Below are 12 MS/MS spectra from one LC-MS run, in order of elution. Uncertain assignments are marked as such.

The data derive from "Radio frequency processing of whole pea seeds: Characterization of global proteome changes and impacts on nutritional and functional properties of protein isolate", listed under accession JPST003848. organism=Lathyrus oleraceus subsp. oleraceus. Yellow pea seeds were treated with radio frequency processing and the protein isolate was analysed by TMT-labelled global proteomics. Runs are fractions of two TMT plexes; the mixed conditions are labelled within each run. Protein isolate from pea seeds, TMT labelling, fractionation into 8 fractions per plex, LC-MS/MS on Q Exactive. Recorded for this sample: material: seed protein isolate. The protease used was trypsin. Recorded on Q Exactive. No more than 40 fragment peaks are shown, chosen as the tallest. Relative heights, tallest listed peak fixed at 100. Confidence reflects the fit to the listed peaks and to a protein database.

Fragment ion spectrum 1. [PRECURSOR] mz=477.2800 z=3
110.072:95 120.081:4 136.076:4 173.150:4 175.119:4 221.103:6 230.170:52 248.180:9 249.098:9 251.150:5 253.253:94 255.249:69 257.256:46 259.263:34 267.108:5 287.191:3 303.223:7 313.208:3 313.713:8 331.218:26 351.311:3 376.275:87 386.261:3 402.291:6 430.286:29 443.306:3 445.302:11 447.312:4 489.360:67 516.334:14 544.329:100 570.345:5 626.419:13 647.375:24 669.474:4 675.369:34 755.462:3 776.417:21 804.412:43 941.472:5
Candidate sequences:
#1 [+229.1629]-TVNMEHIK[+229.1629] - very strong, 99%
Mods: a TMT 6/10/11-plex tag on the N-terminus and a TMT 6/10/11-plex tag on K8; Monoisotopic mass: 1428.8165 Da
Peak labels:
544.329,b(3)
110.072,imm(H)
376.275,y(1)
489.360,y(2)
230.170,tag ion
804.412,b(5)
675.369,b(4)
430.286,b(2)
331.218,b(1)
647.375,a(4)
776.417,a(5)
516.334,a(3)
626.419,y(3)
249.098,internal EH-H2O
313.713,y(3)++
303.223,a(1)
402.291,a(2)
251.150,internal HI
267.108,internal EH
941.472,b(6)
755.462,y(4)

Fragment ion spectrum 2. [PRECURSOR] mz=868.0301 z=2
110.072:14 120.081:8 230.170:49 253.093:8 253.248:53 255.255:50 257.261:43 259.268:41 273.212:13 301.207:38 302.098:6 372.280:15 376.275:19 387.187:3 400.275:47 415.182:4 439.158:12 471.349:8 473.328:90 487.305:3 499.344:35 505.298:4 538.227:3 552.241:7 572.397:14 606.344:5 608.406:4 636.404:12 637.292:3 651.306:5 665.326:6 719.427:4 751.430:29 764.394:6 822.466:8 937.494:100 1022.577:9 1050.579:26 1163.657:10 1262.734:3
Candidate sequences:
#1 [+229.1629]-AVVHDADLIVPK[+229.1629] - very strong, 99%
Mods: a TMT 6/10/11-plex tag on the N-terminus and a TMT 6/10/11-plex tag on K12; Monoisotopic mass: 1734.0446 Da
Peak labels:
937.494,b(7)
473.328,y(2)
230.170,tag ion
400.275,b(2)
301.207,b(1)
499.344,b(3)
751.430,b(5)
1050.579,b(8)
376.275,y(1)
372.280,a(2)
110.072,imm(H)
572.397,y(3)
273.212,a(1)
439.158,internal HDAD
636.404,b(4)
1163.657,b(9)
1022.577,a(8)
822.466,b(6)
471.349,a(3)
253.093,internal HD
302.098,internal DAD
415.182,internal DADL
608.406,a(4)
1262.734,b(10)

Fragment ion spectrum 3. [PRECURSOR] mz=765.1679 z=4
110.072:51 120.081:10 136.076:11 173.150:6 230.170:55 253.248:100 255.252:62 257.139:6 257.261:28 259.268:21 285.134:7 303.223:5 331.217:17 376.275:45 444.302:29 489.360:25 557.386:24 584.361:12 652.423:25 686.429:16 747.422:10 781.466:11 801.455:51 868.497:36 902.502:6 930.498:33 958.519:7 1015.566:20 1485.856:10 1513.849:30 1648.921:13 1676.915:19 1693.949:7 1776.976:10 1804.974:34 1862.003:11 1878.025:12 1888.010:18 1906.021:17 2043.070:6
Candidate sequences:
#1 [+229.1629]-TLIEDEPEK[+229.1629]YQTHFSEYIK[+229.1629] - very strong, 99%
Mods: a TMT 6/10/11-plex tag on the N-terminus, a TMT 6/10/11-plex tag on K9 and a TMT 6/10/11-plex tag on K19; Monoisotopic mass: 3056.6315 Da
Peak labels:
230.170,tag ion
110.072,imm(H)
801.455,b(5)
376.275,y(1)
868.497,y(5)
1804.974,b(11)
930.498,b(6)
1513.849,b(9)
444.302,b(2)
489.360,y(2)
652.423,y(3)
557.386,b(3)
1015.566,y(6)
1676.915,b(10)
1888.010,b(12)-H2O
1906.021,b(12)
331.217,b(1)
686.429,b(4)
1648.921,a(10)
584.361,internal PEK[+229.1629]
1878.025,a(12)
781.466,y(4)
136.076,imm(Y)
1485.856,a(9)
120.081,imm(F)
1776.976,a(11)
747.422,internal PEK[+229.1629]Y
285.134,internal HF
902.502,a(6)
2043.070,b(13)
257.139,internal HF-CO
303.223,a(1)

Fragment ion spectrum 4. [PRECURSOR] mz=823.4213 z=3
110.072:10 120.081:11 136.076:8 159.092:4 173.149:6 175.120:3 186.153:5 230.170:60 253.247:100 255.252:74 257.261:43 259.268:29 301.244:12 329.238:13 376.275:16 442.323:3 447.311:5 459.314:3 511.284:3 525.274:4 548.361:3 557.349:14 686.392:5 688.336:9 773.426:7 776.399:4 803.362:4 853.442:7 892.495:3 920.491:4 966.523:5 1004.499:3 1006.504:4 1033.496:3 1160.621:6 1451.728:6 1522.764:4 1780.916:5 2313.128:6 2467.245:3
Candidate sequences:
#1 [+229.1629]-VIDESFWSDK[+229.1629]DYC[+45.9877]K[+229.1629] - strong, 90%
Peak labels:
230.170,tag ion
376.275,y(1)
557.349,b(3)
329.238,b(1)
301.244,a(1)
120.081,imm(F)
688.336,y(3)
136.076,imm(Y)
773.426,b(5)
1160.621,y(5)
686.392,b(4)
1780.916,b(11)
525.274,y(2)
159.092,imm(W)
803.362,y(4)
920.491,b(6)
442.323,b(2)
892.495,a(6)

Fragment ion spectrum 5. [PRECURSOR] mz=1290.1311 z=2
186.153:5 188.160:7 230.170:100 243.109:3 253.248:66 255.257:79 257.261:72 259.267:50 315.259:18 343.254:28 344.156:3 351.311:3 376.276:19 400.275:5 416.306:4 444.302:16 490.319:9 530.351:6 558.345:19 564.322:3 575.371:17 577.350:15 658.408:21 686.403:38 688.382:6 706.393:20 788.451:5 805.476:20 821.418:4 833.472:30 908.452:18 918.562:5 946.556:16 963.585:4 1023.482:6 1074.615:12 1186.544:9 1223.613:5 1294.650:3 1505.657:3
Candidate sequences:
#1 [+229.1629]-LTNQFLQC[+45.9877]AVYDSDESNK[+229.1629] - strong, 90%
Peak labels:
230.170,tag ion
686.403,b(4)
833.472,b(5)
343.254,b(1)
658.408,a(4)
706.393,y(4)
805.476,a(5)
376.276,y(1)
558.345,b(3)
315.259,a(1)
908.452,y(6)
444.302,b(2)
946.556,b(6)
577.350,y(3)
1074.615,b(7)
1186.544,y(8)
490.319,y(2)
530.351,a(3)
688.382,y(4)-H2O
1023.482,y(7)
1223.613,b(8)
918.562,a(6)
416.306,a(2)
821.418,y(5)
344.156,internal TNQ
1505.657,y(11)
1294.650,b(9)

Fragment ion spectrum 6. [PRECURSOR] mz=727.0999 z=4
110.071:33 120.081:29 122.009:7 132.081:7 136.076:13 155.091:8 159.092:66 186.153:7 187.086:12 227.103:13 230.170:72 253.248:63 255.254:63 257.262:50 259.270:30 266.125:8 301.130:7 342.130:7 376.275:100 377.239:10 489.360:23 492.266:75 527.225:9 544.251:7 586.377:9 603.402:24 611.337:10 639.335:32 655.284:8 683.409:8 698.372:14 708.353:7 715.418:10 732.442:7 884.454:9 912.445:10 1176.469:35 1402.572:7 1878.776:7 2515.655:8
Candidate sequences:
#1 [+229.1629]-FDFSWC[+45.9877]DPEYHQETLENLK[+229.1629] - strong, 90%
Peak labels:
376.275,y(1)
492.266,b(2)
230.170,tag ion
159.092,imm(W)
1176.469,b(7)
110.071,imm(H)
639.335,b(3)
120.081,imm(F)
603.402,y(3)
489.360,y(2)
227.103,internal PE
136.076,imm(Y)
715.418,y(4)-NH3
912.445,b(5)
611.337,a(3)
377.239,b(1)
884.454,a(5)
527.225,internal PEYH
586.377,y(3)-NH3
266.125,internal HQ
655.284,internal PEYHQ
301.130,internal YH
708.353,b(4)-H2O
732.442,y(4)
1402.572,b(9)
342.130,internal DPE

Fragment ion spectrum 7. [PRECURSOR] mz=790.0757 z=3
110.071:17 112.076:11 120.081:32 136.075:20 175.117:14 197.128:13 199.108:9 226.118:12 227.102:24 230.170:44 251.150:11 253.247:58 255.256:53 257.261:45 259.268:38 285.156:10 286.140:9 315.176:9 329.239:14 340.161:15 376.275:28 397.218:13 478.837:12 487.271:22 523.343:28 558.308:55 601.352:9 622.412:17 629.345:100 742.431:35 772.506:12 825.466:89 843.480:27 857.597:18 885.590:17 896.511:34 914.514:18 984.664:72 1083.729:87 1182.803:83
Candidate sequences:
#1 [+229.1629]-GAEAALTAIEMASLFEHHLQ - strong, 90%
Mods: a TMT 6/10/11-plex tag on the N-terminus; Monoisotopic mass: 2367.2096 Da
Peak labels:
629.345,b(5)
825.466,b(7)-H2O
558.308,b(4)
230.170,tag ion
742.431,b(6)
896.511,b(8)-H2O
120.081,imm(F)
843.480,b(7)
487.271,b(3)
914.514,b(8)
110.071,imm(H)
397.218,y(3)
601.352,a(5)

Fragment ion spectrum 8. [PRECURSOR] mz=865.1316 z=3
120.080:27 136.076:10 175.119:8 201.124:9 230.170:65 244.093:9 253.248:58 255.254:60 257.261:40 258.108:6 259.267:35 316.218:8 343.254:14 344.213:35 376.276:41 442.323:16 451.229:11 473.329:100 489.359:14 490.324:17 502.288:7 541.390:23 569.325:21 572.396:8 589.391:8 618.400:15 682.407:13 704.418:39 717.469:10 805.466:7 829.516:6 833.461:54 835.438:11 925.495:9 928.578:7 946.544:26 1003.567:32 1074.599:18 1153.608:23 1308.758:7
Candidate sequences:
#1 [+229.1629]-IFVDELGAQENSLINC[+45.9877]VPK[+229.1629] - strong, 90%
Peak labels:
473.329,y(2)
230.170,tag ion
833.461,b(5)
376.276,y(1)
704.418,b(4)
1003.567,b(7)
120.080,imm(F)
946.544,b(6)
1074.599,b(8)
490.324,b(2)
343.254,b(1)
835.438,y(5)
244.093,internal EN
201.124,internal SL
589.391,b(3)
572.396,y(3)
805.466,a(5)
258.108,internal QE

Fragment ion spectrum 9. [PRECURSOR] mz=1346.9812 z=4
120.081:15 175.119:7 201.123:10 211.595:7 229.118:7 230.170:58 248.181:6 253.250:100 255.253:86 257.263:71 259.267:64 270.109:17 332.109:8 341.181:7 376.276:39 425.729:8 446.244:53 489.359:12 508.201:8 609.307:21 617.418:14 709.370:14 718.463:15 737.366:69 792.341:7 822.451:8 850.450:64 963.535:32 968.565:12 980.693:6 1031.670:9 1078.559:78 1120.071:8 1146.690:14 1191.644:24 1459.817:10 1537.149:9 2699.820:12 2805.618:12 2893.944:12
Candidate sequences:
#1 [+229.1629]-TDYQLIDISEDGFVSLLTENGNTK[+229.1629]DDLK[+229.1629]LPTDDSLLTQIK[+229.1629] - strong, 90%
Mods: a TMT 6/10/11-plex tag on the N-terminus, a TMT 6/10/11-plex tag on K24, a TMT 6/10/11-plex tag on K28 and a TMT 6/10/11-plex tag on K40; Monoisotopic mass: 5383.8949 Da
Peak labels:
1078.559,b(7)
737.366,b(4)
850.450,b(5)
230.170,tag ion
446.244,b(2)
376.276,y(1)
963.535,b(6)
1191.644,b(8)
609.307,b(3)
120.081,imm(F)
718.463,y(4)
617.418,y(3)
709.370,a(4)
1146.690,y(8)
489.359,y(2)
201.123,internal IS
1459.817,y(11)
1031.670,y(7)
332.109,internal SED
822.451,a(5)
229.118,internal ID

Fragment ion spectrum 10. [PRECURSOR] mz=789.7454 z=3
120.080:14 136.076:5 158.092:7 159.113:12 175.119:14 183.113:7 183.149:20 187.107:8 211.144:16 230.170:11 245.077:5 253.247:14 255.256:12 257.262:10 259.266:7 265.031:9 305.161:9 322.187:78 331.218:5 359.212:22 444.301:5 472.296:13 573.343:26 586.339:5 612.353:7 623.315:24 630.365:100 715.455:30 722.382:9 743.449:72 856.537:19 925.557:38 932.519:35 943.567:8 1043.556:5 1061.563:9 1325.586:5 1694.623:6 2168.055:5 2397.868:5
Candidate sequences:
#1 [+229.1629]-ELTGILSVC[+45.9877]DEPLVSVDFR - strong, 90%
Peak labels:
630.365,b(4)
322.187,y(2)
743.449,b(5)
925.557,b(7)-H2O
932.519,y(8)
715.455,a(5)
573.343,b(3)
623.315,y(5)
359.212,b(1)
183.149,internal PL-CO
856.537,b(6)
211.144,internal PL
120.080,imm(F)
175.119,y(1)
472.296,b(2)
159.113,internal SV-CO
230.170,tag ion
722.382,y(6)
305.161,y(2)-NH3
1061.563,y(9)
265.031,internal C[+45.9877]D
187.107,internal SV
943.567,b(7)
158.092,y(1)-NH3
612.353,b(4)-H2O
245.077,internal DE
331.218,a(1)
1325.586,y(11)
1043.556,y(9)-H2O
444.301,a(2)

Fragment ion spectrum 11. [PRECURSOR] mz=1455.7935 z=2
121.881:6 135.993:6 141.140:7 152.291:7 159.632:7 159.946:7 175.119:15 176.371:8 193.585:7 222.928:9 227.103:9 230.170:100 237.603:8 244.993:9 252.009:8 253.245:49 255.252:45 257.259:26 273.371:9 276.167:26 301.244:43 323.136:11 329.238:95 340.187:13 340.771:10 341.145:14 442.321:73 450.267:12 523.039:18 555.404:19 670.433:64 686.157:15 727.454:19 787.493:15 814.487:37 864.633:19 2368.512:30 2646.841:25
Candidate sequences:
#1 [+229.1629]-VILDGSPENPLEFIQVQIANVETR - strong, 90%
Mods: a TMT 6/10/11-plex tag on the N-terminus; Monoisotopic mass: 2909.5701 Da
Peak labels:
230.170,tag ion
329.238,b(1)
442.321,b(2)
670.433,b(4)
301.244,a(1)
814.487,b(6)
276.167,y(2)
727.454,b(5)
555.404,b(3)
175.119,y(1)
341.145,internal PEN
340.187,internal PLE
323.136,internal PEN-H2O
227.103,internal PE

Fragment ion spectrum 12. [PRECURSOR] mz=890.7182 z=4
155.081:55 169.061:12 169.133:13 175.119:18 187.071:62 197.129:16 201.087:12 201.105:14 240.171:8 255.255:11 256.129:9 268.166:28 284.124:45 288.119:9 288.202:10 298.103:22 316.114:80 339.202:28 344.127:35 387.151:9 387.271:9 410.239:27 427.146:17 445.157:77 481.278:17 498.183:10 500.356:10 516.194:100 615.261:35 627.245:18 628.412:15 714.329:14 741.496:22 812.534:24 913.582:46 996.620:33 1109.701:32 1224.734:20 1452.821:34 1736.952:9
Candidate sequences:
#1 [+42.0106]-SGEEAVVVAEPVAAAAPGIPGEPMDIM[+15.9949]TALQLVLR - weak, 50%
#2 [+42.0106]-SGEEAVVVAEPVAAAAPGIPGEPM[+15.9949]DIMTALQLVLR - very weak, 35%
Too few site-determining ions to place the modification firmly.
Peak labels for the leading candidate:
516.194,b(5)
316.114,b(3)
445.157,b(4)
187.071,b(2)
155.081,internal PG
913.582,y(8)
284.124,internal PGE
344.127,internal PMD
615.261,b(6)
1452.821,y(13)-CH4SO
996.620,y(9)-CH4SO
1109.701,y(10)-CH4SO
339.202,internal PVAA
268.166,internal PVA
410.239,internal PVAAA
812.534,y(7)
741.496,y(6)
298.103,b(3)-H2O
1224.734,y(11)-CH4SO
627.245,internal PGEPMD
175.119,y(1)
481.278,internal PVAAAA
427.146,b(4)-H2O
197.129,internal PV
628.412,y(5)
714.329,b(7)
169.133,internal PV-CO
201.087,internal EA
169.061,b(2)-H2O
498.183,b(5)-H2O
288.202,y(2)
500.356,y(4)
387.271,y(3)
387.151,internal GEEA
288.119,a(3)